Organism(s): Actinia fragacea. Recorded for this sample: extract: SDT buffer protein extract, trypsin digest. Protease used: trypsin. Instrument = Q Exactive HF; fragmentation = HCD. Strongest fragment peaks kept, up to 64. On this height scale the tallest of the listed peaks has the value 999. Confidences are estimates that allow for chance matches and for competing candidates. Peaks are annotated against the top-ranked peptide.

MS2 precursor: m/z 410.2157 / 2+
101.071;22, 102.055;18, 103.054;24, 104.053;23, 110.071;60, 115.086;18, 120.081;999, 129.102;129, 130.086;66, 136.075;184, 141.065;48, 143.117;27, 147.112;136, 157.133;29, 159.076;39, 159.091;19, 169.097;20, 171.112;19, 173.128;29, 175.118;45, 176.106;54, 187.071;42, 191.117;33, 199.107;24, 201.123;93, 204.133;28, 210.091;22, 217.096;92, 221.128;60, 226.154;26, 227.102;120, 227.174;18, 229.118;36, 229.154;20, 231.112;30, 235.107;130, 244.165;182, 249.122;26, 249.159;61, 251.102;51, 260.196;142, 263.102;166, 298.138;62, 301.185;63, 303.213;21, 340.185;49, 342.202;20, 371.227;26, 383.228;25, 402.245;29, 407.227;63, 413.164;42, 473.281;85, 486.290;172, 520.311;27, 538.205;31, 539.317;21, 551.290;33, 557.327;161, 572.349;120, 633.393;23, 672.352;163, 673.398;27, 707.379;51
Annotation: {"imm(F)": 120.081, "y4": 486.290, "b2": 263.102, "y6": 672.352, "y5": 557.327, "y2": 260.196, "y1": 147.112, "a2": 235.107, "y1-H2O": 129.102, "internal PE": 227.102, "y1-NH3": 130.086, "internal APE": 298.138, "internal PEI": 340.185, "internal DAPE": 413.164, "internal DA": 187.071, "internal DA-CO": 159.076, "y3-H2O": 371.227, "internal PE-CO": 199.107, "y5-H2O": 539.317, "internal AP": 169.097, "imm(E)": 102.055}
Candidates, best first:
  FDAPEIK, 0.98
Formula: C38H58N8O12 | Calculated mass: 818.4174 Da | Mass error: -0.7 ppm | Cleavages seen: 5 of 6 | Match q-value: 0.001 | Protein: Stress-70 protein, mitochondrial-like (LOC116296580, A0A6P8HYV7) | Protein positions: 131-137 | Measured neutral mass: 818.417 Da | Order not shown by the fragments: P4-E5